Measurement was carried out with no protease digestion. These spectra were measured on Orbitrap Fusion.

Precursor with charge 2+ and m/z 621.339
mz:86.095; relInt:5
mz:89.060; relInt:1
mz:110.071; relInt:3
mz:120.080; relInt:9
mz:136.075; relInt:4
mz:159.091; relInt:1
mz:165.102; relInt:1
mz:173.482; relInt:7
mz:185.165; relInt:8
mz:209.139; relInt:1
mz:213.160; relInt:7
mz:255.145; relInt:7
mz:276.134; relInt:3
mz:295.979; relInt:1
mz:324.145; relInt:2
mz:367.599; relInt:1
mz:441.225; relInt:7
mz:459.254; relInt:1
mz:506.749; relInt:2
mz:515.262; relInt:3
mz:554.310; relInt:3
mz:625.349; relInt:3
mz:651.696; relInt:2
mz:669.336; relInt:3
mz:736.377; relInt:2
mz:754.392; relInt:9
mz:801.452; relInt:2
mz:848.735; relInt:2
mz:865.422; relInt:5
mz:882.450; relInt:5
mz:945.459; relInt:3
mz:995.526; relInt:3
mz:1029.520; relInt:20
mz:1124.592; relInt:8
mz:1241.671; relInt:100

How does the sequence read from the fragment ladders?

In neutral form, the 2+ precursor at m/z 621.339 has a mass of 1240.663 Da.

y fragments, read from the C-terminus, starting with one water and one proton (19.018):
y2 255.145: +236.127 = a gap consistent with H + V
y3 441.225: +186.080 = W
y4 554.310: +113.085 = L/I
y5 625.349: +71.039 = A
y6 754.392: +129.043 = E
y7 882.450: +128.058 = Q
y8 1029.520: +147.070 = F
The gap from the last y ion to the whole peptide (MH+) is 212.15, which corresponds to a gap consistent with L/I + V

Reading from the N-terminal end, the b series starts at a proton (1.007):
b2 213.160: +212.153 = a gap consistent with L/I + V
b 801.452: +588.292 = a stretch that the mass alone does not identify
b 1124.592: +323.140 = a gap consistent with H + W
Last b ion to MH+ minus water: 99.07 = V

Between the cleavages of b 1124.592 and y 255.145, by the precursor mass: 137.06 = H

That gives [212.153 Da]FQEALWHV; these steps do not settle the rest. L is written for L/I.

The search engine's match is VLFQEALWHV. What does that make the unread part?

- VL: calculated 212.152, observed 212.153
Calculated mass 1240.660 Da; observed 1240.663 Da.

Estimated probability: 99%
Identified fragments: {"p": 1241.67, "y8": 1029.52, "y6": 754.39, "immonium F": 120.08, "a2": 185.17, "b9": 1124.59, "y2": 255.15, "b2": 213.16, "y3": 441.23, "immonium L/I": 86.10, "y7-NH3": 865.42, "y7": 882.45, "y8++": 515.26, "immonium H": 110.07, "y5": 625.35, "y4": 554.31, "int. FQ": 276.13, "b7": 801.45, "int. WH": 324.15, "y8-NH3++": 506.75, "y6-H2O": 736.38, "immonium W": 159.09}